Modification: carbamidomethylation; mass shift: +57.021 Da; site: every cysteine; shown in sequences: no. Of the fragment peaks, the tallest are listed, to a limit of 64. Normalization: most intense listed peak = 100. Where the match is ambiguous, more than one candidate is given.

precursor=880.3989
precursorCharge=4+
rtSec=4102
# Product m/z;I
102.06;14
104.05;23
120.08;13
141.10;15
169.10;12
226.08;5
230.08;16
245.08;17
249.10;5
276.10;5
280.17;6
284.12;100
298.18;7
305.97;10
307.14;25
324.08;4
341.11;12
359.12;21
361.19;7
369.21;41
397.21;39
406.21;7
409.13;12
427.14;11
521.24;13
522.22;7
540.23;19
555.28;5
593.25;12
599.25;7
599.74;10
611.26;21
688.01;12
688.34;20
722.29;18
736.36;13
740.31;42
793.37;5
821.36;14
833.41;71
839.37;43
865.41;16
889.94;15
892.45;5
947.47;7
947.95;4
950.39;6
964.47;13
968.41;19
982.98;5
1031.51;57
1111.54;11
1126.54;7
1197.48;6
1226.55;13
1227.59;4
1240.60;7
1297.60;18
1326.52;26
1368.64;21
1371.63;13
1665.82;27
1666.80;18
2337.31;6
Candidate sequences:
  [Acetyl]-SHCIAEVENDEMPADLPSLAADFVESKDVCK (prob. 0.90)
Mods: acetylation on the N-terminus
Calculated mass: 3517.5687 Da
Mass error: -0.6 ppm
Taxon: Homo sapiens
Observed mass: 3517.566 Da
Matched peaks: 102.06 a1 | 104.05 imm. M | 120.08 imm. F | 141.10 int. PA-CO | 169.10 int. PA | 230.08 int. ND | 245.08 int. DE | 249.10 b2-H2O | 280.17 int. LPS-H2O | 284.12 int. PAD | 298.18 int. LPS | 307.14 y2 | 341.11 int. END-H2O | 359.12 int. END | 369.21 int. PSLA | 397.21 int. PADL | 406.21 y3 | 409.13 b3-H2O | 427.14 b3 | 521.24 y4 | 522.22 b4-H2O | 540.23 b4 | 555.28 int. PSLAAD | 593.25 b5-H2O | 599.25 b10++ | 611.26 b5 | 688.01 y19+++ | 688.34 y19+++ isotope | 722.29 b6-H2O | 736.36 y6 | 740.31 b6 | 821.36 b7-H2O | 833.41 y15++ | 839.37 b7 | 865.41 y7 | 889.94 y16++ | 947.47 y17++ | 950.39 b8-H2O | 964.47 y8 | 968.41 b8 | 982.98 y18++ | 1031.51 y19++ | 1111.54 y9 | 1197.48 b10 | 1226.55 y10 | 1297.60 y11 | 1326.52 b11 | 1368.64 y12 | 1665.82 y15

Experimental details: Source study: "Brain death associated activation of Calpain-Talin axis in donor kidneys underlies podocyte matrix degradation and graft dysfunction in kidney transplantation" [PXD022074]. Sample from Homo sapiens. Sample details: run type: fraction series; material: kidney cortex biopsy, pooled; fraction: gel slice 11. Proteolysis was carried out with trypsin. The data come from Q Exactive HF.